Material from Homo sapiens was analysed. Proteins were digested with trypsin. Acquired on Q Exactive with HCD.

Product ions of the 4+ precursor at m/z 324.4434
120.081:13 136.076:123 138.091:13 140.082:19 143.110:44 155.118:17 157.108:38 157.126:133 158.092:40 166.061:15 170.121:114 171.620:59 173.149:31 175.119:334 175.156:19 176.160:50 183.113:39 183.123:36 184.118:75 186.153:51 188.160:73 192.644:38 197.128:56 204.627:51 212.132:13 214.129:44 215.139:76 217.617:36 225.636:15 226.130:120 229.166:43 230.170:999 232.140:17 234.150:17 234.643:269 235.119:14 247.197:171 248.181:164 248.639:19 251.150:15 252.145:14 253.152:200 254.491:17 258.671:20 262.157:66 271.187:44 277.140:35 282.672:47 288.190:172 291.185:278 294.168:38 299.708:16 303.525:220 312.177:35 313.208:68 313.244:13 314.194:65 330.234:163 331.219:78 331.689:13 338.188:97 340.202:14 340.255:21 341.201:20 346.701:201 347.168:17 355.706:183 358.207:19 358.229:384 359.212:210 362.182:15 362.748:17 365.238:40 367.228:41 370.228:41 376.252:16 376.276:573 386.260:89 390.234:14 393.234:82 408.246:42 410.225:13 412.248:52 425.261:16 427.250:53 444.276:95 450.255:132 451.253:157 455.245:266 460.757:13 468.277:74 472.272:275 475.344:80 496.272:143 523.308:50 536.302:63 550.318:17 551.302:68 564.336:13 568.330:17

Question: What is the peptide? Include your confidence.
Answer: [TMT6plex]-QNLEIHRR (almost certain)

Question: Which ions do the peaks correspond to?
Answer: [(175.119, "y1"), (331.219, "y2"), (468.277, "y3"), (234.643, "y3++"), (291.185, "y4++"), (355.706, "y5++"), (412.248, "y6++"), (358.229, "b1"), (472.272, "b2"), (157.108, "y1-H2O"), (158.092, "y1-NH3"), (313.208, "y2-H2O"), (314.194, "y2-NH3"), (451.253, "y3-NH3"), (226.130, "y3-NH3++"), (564.336, "y4-NH3"), (282.672, "y4-NH3++"), (346.701, "y5-H2O++"), (460.757, "y7-NH3++"), (455.245, "b2-NH3"), (568.330, "b3-NH3"), (330.234, "a1"), (444.276, "a2"), (230.170, "tag ion")]

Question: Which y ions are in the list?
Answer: y1, y2, y3, y4, y5 and y6.